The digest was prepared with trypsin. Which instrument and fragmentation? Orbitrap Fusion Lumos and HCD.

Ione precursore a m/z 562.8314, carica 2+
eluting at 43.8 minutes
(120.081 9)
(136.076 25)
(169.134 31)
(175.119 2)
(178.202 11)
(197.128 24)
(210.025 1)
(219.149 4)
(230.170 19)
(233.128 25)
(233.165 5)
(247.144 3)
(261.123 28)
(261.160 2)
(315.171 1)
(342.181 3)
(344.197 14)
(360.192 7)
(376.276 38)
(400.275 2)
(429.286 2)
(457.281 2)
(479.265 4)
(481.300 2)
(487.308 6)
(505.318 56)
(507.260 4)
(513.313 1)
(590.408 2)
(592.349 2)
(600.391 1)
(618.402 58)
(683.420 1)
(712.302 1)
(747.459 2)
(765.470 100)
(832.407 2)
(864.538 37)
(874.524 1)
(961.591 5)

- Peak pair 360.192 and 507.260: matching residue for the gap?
  The match is phenylalanine (F): gap 147.068, residue mass 147.068.

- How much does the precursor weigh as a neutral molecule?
  That works out to 1123.648 Da: (m/z − 1.00728) × 2.

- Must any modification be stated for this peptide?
  Yes. To report: a TMT 6/10/11-plex tag on K7.

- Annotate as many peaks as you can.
  y4 at 765.47; y3 at 618.40; y2 at 505.32; y1 at 376.28; y5 at 864.54; internal-PV-CO at 169.13; b2 at 261.12; a2 at 233.13; imm. Y at 136.08; internal-PV at 197.13; intact tag at 230.17; internal-PVF at 344.20; imm. F at 120.08; b3 at 360.19; y2-H2O at 487.31; internal-FL-CO at 233.17; y6 at 961.59; internal-VF-CO at 219.15; a4 at 479.27; b4 at 507.26; internal-VF at 247.14; b3-H2O at 342.18; internal-FL at 261.16; y6++ at 481.30; y4-H2O at 747.46; internal-PVFL at 457.28; y3-H2O at 600.39

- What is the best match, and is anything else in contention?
  YPVFLEK[+229.1629], 99%